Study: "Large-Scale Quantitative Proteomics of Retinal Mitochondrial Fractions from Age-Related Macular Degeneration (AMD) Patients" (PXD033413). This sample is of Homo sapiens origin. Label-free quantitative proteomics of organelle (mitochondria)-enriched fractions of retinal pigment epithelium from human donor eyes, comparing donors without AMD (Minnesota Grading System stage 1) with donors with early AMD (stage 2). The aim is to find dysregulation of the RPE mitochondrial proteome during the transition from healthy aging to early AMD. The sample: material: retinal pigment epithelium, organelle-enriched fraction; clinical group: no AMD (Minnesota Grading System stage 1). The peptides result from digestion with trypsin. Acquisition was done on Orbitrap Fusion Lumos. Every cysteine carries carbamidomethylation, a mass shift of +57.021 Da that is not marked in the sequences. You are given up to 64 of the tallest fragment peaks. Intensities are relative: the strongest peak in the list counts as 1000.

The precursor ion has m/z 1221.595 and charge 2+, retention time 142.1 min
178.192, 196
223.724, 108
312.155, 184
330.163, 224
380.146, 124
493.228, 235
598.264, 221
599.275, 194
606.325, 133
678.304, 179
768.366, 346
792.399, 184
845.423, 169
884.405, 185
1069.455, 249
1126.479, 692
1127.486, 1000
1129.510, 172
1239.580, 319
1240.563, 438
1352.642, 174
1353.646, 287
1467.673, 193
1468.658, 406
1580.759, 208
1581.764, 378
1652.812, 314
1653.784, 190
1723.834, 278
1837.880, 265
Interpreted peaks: 598.264 -> y4+ | 768.366 -> y6+ | 1069.455 -> y9+ | 1126.479 -> y10+ | 1239.580 -> y11+ | 1352.642 -> y12+ | 1467.673 -> y13+ | 1580.759 -> y14+ | 330.163 -> b3+ | 493.228 -> b4+ | 312.155 -> b3-H2O+ | 380.146 -> internal DTY | 1353.646 -> y12+ isotope | 1581.764 -> y14+ isotope
Best candidate: IDTYLNAALDLLGGEDGLCQYK (99%)
Chemical formula: C107H168N26O37S
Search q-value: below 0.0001
Protein's organism: Homo sapiens
Measured neutral mass: 2441.175 Da